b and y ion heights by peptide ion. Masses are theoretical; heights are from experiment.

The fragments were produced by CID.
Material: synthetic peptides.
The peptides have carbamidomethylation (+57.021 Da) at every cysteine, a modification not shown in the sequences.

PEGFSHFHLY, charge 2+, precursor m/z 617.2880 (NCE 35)
182.081	2	y1
227.103	9	b2
284.124	5	b3
295.165	11	y2
328.145	1	b6++
358.679	1	y5++
401.680	1	b7++
402.195	1	y6++
431.193	5	b4
432.224	11	y3
470.209	57	b8++
475.730	1	y7++
504.240	16	y8++
518.225	8	b5
526.751	100	b9++
568.762	7	y9++
579.293	14	y4
655.283	12	b6
716.352	7	y5
802.352	11	b7
803.383	18	y6
939.411	26	b8
950.452	3	y7
1007.473	27	y8
1052.495	3	b9
1136.516	3	y9

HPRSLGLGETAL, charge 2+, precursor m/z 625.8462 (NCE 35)
203.139	1	y2
235.119	12	b2
304.187	3	y3
324.682	1	b6++
381.224	1	b7++
409.735	2	b8++
433.229	1	y4
474.257	20	b9++
478.252	1	b4
490.251	2	y5
508.790	1	y10++
524.780	48	b10++
557.317	41	y11++
560.299	100	b11++
591.336	7	b5
603.335	6	y6
648.358	4	b6
660.356	3	y7
761.442	13	b7
773.440	1	y8
818.463	2	b8
860.472	4	y9
947.506	10	b9
1016.573	18	y10
1048.553	2	b10
1113.626	21	y11
1119.591	1	b11

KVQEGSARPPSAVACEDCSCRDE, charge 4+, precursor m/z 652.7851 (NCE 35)
210.098	1	y3++
228.171	1	b2
243.140	1	b4++
263.087	8	y2
286.159	1	b8+++
290.113	4	y4++
315.166	1	b6++
318.510	1	b9+++
333.629	5	y5++
350.861	1	b10+++
356.229	1	b3
379.872	1	b11+++
403.551	1	b12+++
413.645	7	y6++
419.188	16	y3
428.735	7	b8++
436.574	5	b13+++
460.253	17	b14+++
471.158	10	y7++
477.262	3	b9++
485.272	1	b4
513.596	8	b15+++
535.679	4	y8++
542.293	3	b5
556.611	19	b16+++
569.304	4	b11++
579.219	25	y4
594.953	21	b17+++
604.823	18	b12++
615.695	17	y9++
629.325	4	b6
636.926	4	y16+++
648.296	1	b18+++
666.251	27	y5
677.307	13	b19+++
689.875	81	b14++
700.362	5	b7
708.623	1	y19+++
730.651	8	b20+++
736.266	1	y12++
751.637	1	y20+++
769.891	48	b15++
782.684	100	b21+++
794.323	3	y21+++
826.282	17	y6
827.346	11	y22+++
828.308	9	y14++
834.412	36	b16++
856.464	3	b8
891.926	34	b17++
941.309	14	y7
953.516	1	b9
971.941	13	b18++
990.404	1	y17++
1015.457	3	b19++
1050.569	1	b10
1062.431	1	y19++
1070.351	5	y8
1095.472	1	b20++
1137.601	1	b11
1173.523	1	b21++
1208.638	1	b12
1230.382	1	y9
1231.036	1	b22++
1240.515	1	y22++
1301.419	1	y10
1307.707	1	b13

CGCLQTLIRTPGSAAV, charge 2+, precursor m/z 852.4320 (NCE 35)
260.160	1	y3
347.193	2	y4
378.090	8	b3
404.214	1	y5
436.253	2	y9++
491.174	6	b4
501.267	49	y6
543.319	4	y11++
602.302	25	b10++
602.314	25	y7
607.349	2	y12++
619.233	13	b5
650.829	7	b11++
679.339	10	b12++
720.280	6	b6
722.855	27	b13++
743.906	12	y14++
758.374	98	b14++
758.416	98	y8
772.417	16	y15++
793.893	100	b15++
833.364	24	b7
871.500	30	y9
946.448	28	b8
984.584	15	y10
1085.631	24	y11
1102.550	27	b9
1203.597	82	b10
1213.690	10	y12
1300.650	3	b11
1326.774	6	y13
1357.672	3	b12
1444.703	4	b13
1543.826	1	y15

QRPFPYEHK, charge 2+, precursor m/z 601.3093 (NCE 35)
284.172	22	y2
285.167	14	b2
337.169	1	y5++
382.220	1	b3
395.206	5	b6++
410.703	1	y6++
413.214	3	y3
459.229	3	y7++
459.727	3	b7++
528.257	85	b8++
529.288	28	b4
537.280	38	y8++
576.278	2	y4
626.341	1	b5
673.330	13	y5
789.404	12	b6
820.399	1	y6
917.452	28	y7
918.447	100	b7
1055.506	26	b8
1073.553	10	y8

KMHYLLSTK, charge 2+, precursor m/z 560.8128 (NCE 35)
248.160	7	y2
260.143	14	b2
281.184	1	y5++
335.193	22	y3
337.178	1	b5++
393.720	2	b6++
397.202	14	b3
431.245	87	y7++
437.236	2	b7++
448.277	16	y4
487.760	7	b8++
496.765	62	y8++
560.265	1	b4
561.361	1	y5
673.349	10	b5
724.424	62	y6
786.433	25	b6
861.483	100	y7
873.465	12	b7
974.513	16	b8
992.523	71	y8

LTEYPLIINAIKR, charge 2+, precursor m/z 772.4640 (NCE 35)
215.139	1	b2
303.214	1	y2
344.182	5	b3
414.277	1	y7++
416.298	2	y3
470.819	1	y8++
487.335	3	y4
507.245	5	b4
519.345	28	y9++
600.877	44	y10++
601.378	44	y5
604.298	2	b5
665.398	19	y11++
685.408	1	b12++
714.462	25	y6
715.922	14	y12++
717.382	4	b6
827.546	12	y7
830.466	5	b7
940.630	8	y8
943.550	2	b8
1037.683	100	y9
1057.593	1	b9
1128.630	1	b10
1200.746	7	y10
1241.714	2	b11
1329.789	4	y11
1369.809	1	b12
1430.837	1	y12

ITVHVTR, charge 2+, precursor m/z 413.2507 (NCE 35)
175.119	4	y1
215.139	16	b2
226.137	1	b4++
256.651	63	y4++
275.671	1	b5++
276.167	17	y2
306.185	100	y5++
314.207	1	b3
326.195	1	b6++
356.709	75	y6++
375.235	46	y3
451.266	10	b4
512.294	82	y4
550.335	7	b5
611.362	68	y5
651.382	2	b6
712.410	16	y6